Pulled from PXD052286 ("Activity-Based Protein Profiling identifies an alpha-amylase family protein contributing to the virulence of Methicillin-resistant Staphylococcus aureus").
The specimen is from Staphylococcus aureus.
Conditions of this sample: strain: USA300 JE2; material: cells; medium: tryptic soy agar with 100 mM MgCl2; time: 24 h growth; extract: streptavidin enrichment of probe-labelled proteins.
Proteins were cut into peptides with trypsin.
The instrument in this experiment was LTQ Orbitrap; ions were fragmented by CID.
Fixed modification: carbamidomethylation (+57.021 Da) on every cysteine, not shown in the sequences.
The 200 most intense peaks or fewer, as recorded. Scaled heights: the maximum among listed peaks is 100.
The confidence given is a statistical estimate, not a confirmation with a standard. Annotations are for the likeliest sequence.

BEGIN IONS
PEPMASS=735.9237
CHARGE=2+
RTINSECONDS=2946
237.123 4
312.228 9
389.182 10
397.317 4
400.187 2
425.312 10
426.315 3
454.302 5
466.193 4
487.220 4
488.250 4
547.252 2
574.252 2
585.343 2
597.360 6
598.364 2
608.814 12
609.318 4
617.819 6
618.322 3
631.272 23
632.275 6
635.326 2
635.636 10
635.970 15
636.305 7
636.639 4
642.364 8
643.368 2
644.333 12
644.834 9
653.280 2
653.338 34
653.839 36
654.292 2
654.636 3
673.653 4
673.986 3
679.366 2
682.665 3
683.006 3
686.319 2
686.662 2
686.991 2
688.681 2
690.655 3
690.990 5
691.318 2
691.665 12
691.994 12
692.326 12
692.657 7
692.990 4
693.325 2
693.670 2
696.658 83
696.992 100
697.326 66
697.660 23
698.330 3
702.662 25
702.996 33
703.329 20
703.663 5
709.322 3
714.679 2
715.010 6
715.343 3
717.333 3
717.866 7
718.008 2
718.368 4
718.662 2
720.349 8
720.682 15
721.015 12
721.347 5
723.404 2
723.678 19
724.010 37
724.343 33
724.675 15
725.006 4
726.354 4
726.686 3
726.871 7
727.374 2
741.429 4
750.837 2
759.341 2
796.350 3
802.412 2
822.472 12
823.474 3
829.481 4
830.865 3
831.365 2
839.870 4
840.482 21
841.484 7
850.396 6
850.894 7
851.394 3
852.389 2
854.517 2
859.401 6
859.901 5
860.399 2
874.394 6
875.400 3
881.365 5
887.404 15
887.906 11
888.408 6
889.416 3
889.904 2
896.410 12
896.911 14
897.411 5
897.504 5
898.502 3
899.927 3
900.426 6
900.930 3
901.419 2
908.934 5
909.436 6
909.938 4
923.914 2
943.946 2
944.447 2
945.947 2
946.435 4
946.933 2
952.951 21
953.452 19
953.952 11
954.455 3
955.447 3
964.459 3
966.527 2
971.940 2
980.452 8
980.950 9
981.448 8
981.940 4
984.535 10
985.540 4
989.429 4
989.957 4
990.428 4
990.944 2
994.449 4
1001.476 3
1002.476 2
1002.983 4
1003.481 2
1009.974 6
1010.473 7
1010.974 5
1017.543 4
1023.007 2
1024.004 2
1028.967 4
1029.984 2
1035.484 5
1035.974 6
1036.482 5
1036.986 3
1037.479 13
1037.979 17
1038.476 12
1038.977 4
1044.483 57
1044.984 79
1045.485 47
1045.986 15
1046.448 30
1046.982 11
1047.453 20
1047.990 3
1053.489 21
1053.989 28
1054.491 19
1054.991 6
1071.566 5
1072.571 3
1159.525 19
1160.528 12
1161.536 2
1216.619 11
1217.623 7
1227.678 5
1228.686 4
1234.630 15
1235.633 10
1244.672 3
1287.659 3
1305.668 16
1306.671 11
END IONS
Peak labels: y4 (454.302), y5 (585.343), y6 (642.364), y7 (741.429), y8 (854.517), y11 (1244.672), b7 (829.481), b9 (1017.543), b11 (1227.678), y6 iso1 (643.368), b11 iso1 (1228.686)
Call: LIDFQIVGMPLPK - fairly confident
Error: +0.8 ppm
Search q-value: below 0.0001
Order taken from the database: D3-Q5, P10-L11, P12-K13